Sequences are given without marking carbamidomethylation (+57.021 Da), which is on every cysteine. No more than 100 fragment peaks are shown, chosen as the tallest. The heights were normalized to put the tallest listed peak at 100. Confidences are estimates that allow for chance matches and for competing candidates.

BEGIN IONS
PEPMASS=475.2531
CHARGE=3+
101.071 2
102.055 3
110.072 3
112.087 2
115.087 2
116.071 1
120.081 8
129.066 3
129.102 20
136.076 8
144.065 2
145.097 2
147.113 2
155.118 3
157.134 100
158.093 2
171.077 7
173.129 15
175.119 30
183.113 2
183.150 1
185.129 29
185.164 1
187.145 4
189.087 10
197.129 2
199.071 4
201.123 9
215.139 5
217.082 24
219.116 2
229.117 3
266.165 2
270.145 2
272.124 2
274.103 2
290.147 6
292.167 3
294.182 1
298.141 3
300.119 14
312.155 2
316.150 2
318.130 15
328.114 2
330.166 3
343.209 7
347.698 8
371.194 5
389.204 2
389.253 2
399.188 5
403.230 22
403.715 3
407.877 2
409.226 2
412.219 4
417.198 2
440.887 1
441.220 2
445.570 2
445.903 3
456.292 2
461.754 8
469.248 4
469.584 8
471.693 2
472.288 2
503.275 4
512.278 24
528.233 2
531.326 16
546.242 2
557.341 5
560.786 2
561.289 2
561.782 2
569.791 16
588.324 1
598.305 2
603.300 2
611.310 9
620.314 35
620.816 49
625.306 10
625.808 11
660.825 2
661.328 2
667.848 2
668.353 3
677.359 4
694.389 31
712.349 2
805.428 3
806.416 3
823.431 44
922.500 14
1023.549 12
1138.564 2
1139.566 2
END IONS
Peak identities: [(102.055, "imm(E)"), (112.087, "imm(R-17)"), (136.076, "imm(Y)"), (157.134, "a2"), (158.093, "y1-17"), (173.129, "int. TV-28"), (175.119, "y1"), (183.113, "int. TV-18"), (185.129, "b2"), (187.145, "int. LT-28"), (189.087, "int. TD-28"), (197.129, "int. LT-18"), (199.071, "int. TD-18"), (201.123, "int. TV"), (215.139, "int. LT"), (217.082, "int. TD"), (229.117, "int. VE"), (266.165, "y4^2"), (290.147, "y2"), (292.167, "int. YK"), (298.141, "int. DTV-18"), (300.119, "int. TDT-18"), (312.155, "int. LTD-18"), (316.150, "int. DTV"), (318.130, "int. TDT"), (330.166, "int. LTD"), (347.698, "y5^2"), (403.230, "y3"), (412.219, "y6^2"), (417.198, "int. TDTV"), (461.754, "y7^2"), (469.248, "p-18^3"), (503.275, "y8-18^2"), (512.278, "y8^2"), (531.326, "y4"), (560.786, "y9-18^2"), (561.289, "y9-18^2+i"), (569.791, "y9^2"), (611.310, "y10-18^2"), (620.314, "y10^2"), (620.816, "y10^2+i"), (667.848, "y11-18^2"), (668.353, "y11-18^2+i"), (677.359, "y5-17"), (694.389, "y5"), (712.349, "b7-18"), (805.428, "y6-18"), (823.431, "y6"), (922.500, "y7"), (1023.549, "y8")]
Possible peptides: {"ALTDTVEYKLDR": 0.99}
PTMs: none; Elemental formula: C62H102N16O22; Monoisotopic mass: 1422.7355 Da; Precursor error: +1.4 ppm; Share of listed intensity explained: 79%; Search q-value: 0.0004; Protein match: DUF883 domain-containing protein (C7S16_6325, A0AAW9CMV3); Precursor neutral mass: 1422.737 Da; Residues whose order the peaks leave open: A1-L2

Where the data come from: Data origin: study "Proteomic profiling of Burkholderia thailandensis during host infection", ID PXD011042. Species listed for the study: Homo sapiens and Burkholderia thailandensis. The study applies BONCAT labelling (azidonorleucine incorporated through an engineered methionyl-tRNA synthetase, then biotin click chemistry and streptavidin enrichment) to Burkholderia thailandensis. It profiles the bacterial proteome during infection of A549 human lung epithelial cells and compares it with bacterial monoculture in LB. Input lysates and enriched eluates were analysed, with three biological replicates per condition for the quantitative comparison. Digestion enzyme: trypsin. What were the spectra measured on? Q Exactive.